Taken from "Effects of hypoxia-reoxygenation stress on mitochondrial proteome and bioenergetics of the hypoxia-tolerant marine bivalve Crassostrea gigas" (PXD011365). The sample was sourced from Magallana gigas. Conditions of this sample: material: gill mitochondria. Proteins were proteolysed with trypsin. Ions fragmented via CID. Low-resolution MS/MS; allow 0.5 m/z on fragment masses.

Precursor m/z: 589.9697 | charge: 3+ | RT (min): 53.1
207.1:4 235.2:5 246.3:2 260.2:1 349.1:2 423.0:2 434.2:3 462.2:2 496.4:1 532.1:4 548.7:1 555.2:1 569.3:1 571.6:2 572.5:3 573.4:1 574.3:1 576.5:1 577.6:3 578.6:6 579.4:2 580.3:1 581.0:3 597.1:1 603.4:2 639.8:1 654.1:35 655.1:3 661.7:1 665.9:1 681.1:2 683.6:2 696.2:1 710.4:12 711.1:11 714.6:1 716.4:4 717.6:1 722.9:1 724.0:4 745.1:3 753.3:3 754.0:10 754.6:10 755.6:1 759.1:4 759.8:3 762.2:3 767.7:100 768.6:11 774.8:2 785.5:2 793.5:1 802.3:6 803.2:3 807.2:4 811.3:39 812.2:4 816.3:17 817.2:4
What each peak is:
603.4 y5
716.4 y6 +I
654.1 y11²⁺
710.4 y12²⁺ +I
767.7 y13²⁺ +N
235.2 b2 +FS
349.1 b3 +N
462.2 b4 +I
207.1 a2
811.3 y14²⁺ or b14²⁺
Match: FSNIDEAFKINNEVK
Confidence in the match: secure, 99%
Mass error: +1.9 ppm; Cleavages seen: 5 of 14